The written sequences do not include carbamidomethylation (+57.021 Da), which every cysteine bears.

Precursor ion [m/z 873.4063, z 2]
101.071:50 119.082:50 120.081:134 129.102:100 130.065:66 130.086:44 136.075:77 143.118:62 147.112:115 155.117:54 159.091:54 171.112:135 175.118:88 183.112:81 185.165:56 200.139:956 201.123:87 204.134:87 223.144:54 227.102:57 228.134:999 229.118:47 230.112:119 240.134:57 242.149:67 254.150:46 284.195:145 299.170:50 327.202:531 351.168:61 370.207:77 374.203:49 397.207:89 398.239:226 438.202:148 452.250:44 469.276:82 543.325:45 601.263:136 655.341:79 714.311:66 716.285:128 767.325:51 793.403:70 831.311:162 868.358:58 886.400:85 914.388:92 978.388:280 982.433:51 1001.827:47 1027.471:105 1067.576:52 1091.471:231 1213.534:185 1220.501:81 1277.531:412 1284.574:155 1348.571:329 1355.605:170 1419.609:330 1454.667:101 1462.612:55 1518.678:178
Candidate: NIVAAGELFDDYSM(+15.99)GK 0.99
Formula: C76H116N18O27S
Calculated mass: 1744.7978 Da
Precursor mass error: +0.1 ppm
Matched intensity: 80%
Order taken from the database: N1-I2
Peak annotations: 147.112 [y1] | 204.134 [y2] | 351.168 [y3] | 438.202 [y4] | 601.263 [y5] | 716.285 [y6] | 831.311 [y7] | 978.388 [y8] | 1091.471 [y9] | 1220.501 [y10] | 1277.531 [y11] | 1348.571 [y12] | 1419.609 [y13] | 1518.678 [y14] | 228.134 [b2] | 327.202 [b3] | 398.239 [b4] | 469.276 [b5] | 655.341 [b7] | 129.102 [y1-H2O] | 130.086 [y1-NH3] | 374.203 [y4-CH4SO] | 767.325 [y7-CH4SO] | 914.388 [y8-CH4SO] | 1027.471 [y9-CH4SO] | 1213.534 [y11-CH4SO] | 1284.574 [y12-CH4SO] | 1355.605 [y13-CH4SO] | 452.250 [b5-NH3] | 200.139 [a2] | 143.118 [int VA-CO] | 171.112 [int VA] | 242.149 [int VAA] | 284.195 [int IVA] | 299.170 [int VAAG] | 120.081 [immonium F] | 136.075 [immonium Y]

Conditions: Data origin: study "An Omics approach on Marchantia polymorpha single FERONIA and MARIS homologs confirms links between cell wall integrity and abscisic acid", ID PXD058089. In terms of species, the sample is from Marchantia polymorpha. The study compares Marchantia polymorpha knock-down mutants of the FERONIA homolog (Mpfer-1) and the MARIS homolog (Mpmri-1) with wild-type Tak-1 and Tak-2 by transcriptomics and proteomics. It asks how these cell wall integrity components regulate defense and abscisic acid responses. Sample conditions: run type: fraction series; material: thallus with rhizoids; pooled conditions: Tak-1, Tak-2, Mpfer-1, Mpmri-1; extract: strong cation exchange fractionation; fraction: SCX fraction 7. Digestion of the proteins employed trypsin. Acquisition details: instrument Q Exactive Plus, fragmentation HCD.